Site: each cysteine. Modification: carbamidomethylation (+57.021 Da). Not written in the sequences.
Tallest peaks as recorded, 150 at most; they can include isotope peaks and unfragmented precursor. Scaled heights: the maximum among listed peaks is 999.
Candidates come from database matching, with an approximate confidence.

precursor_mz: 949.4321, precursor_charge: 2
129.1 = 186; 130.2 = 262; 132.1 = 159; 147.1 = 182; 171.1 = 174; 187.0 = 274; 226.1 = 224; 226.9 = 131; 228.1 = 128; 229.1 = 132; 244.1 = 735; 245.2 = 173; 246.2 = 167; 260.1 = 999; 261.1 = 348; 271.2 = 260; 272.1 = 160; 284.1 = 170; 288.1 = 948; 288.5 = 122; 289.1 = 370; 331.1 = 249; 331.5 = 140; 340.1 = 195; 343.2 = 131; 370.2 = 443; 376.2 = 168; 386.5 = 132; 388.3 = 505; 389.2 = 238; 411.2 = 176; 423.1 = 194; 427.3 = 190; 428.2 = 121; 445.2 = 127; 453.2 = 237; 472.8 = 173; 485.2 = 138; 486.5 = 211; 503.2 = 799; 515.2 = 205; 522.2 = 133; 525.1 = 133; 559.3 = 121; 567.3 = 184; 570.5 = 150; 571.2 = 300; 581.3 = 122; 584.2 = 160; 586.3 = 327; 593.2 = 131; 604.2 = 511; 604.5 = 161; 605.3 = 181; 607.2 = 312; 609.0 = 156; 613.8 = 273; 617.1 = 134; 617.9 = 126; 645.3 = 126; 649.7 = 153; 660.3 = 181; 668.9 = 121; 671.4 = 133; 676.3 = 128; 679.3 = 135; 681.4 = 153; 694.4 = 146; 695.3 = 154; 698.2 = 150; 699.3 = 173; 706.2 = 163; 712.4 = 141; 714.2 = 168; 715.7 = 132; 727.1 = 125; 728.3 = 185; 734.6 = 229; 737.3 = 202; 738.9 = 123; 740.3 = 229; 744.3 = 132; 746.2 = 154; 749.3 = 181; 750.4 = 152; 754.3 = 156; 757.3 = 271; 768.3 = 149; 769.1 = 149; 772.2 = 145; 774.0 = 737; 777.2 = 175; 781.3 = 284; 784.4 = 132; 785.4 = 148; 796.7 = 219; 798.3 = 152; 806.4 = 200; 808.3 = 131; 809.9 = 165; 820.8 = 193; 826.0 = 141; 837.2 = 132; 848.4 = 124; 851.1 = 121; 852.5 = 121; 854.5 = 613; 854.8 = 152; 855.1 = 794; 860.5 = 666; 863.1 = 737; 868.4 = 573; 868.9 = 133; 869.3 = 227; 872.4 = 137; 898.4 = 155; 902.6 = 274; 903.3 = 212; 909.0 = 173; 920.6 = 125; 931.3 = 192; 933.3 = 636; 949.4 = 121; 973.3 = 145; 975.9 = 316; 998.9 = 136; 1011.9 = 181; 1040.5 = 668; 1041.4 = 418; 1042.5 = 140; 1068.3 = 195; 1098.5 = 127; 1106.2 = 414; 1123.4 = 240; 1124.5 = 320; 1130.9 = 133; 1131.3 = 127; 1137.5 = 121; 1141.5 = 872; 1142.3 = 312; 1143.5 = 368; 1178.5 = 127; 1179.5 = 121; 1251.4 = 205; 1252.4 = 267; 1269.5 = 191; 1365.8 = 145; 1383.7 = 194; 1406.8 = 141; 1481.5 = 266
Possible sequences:
1. TWLNNQTGDTYTN(+0.98)GSPK: confident, 99%
Calculated monoisotopic mass: 1896.8490 Da
Intensity explained: 28%
Backbone bonds with an ion: 12 of 16
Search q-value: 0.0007
Neutral mass: 1896.850 Da
Peak assignments: 147.1 y1 | 244.1 y2 | 331.1 y3 | 388.3 y4 | 503.2 y5 | 604.2 y6 | 868.4 y8 | 1040.5 y10 | 1141.5 y11 | 1269.5 y12 | 1383.7 y13 | 288.1 b2 | 515.2 b4 | 757.3 b6 | 129.1 y1-H2O | 370.2 y4-H2O | 485.2 y5-H2O | 740.3 b6-NH3 | 898.4 b8-NH3 | 260.1 a2 | 749.3 y7-H2O or y14++ | 1041.4 y10 isotope | 1142.3 y11 isotope

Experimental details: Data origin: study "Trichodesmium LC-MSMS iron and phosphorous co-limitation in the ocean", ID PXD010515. The sample derives from Trichodesmium erythraeum IMS101. Digestion enzyme: trypsin. Instrument of acquisition: Orbitrap Fusion. Fragments were measured at unit resolution, so match them within 0.5 m/z.